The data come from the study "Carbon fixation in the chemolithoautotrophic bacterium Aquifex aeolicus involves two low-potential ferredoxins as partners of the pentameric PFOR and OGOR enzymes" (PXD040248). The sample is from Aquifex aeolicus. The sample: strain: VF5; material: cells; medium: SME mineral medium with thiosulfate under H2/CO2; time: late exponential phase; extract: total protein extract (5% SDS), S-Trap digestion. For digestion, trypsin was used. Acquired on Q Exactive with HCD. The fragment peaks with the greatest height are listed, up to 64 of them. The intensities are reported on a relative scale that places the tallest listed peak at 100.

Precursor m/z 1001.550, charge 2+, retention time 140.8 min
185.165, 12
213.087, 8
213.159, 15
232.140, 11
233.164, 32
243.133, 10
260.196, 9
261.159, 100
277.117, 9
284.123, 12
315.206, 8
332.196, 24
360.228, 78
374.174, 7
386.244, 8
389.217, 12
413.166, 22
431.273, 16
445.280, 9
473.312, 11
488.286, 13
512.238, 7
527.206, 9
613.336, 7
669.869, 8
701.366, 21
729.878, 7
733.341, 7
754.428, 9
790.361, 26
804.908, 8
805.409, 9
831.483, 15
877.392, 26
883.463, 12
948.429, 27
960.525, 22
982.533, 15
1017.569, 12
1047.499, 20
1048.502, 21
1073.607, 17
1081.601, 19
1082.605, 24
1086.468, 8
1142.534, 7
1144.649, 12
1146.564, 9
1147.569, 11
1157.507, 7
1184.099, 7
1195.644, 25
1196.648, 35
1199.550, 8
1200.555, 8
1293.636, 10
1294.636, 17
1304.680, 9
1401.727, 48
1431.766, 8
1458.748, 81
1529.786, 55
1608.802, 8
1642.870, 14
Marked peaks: y2 +LK = 260.20; y7 = 831.48; y8 +E = 960.53; y9 +I = 1073.61; y10 +A = 1144.65; y11 +C[Carbamidomethyl] = 1304.68; y12 +P = 1401.73; y12²⁺ = 701.37; y13 +G = 1458.75; y13²⁺ = 729.88; y14 +A = 1529.79; y15 +I = 1642.87; b2 +FL = 261.16; b3 +V = 360.23; b4 +I = 473.31; a2 = 233.16; LV-CO internal = 185.17; LV internal = 213.16; IE internal = 243.13
Possible identities:
1) FLVIAGPC[Carbamidomethyl]AIESEELLLK: confident
Modified residues: carbamidomethylation on C8
Chemical formula: C92H152N20O27S
Calculated mass: 2001.0857 Da
Backbone bonds with an ion: 11 of 17
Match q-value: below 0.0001
From protein: 2-dehydro-3-deoxyphosphooctonate aldolase (kdsA, O66496)
Likely interfering peptide: HYLGGLIEVVNPDAEVFVVASGC[Carbamidomethyl]AAAQGR [z=3] - y2 = 232.14; y7 = 733.34; b7 = 754.43; y8 = 790.36; y9 = 877.39; b8 = 883.46; y10 = 948.43; b9 = 982.53; y11 = 1047.50; b10 = 1081.60; y12 = 1146.56; b11 = 1195.64; y13 = 1293.64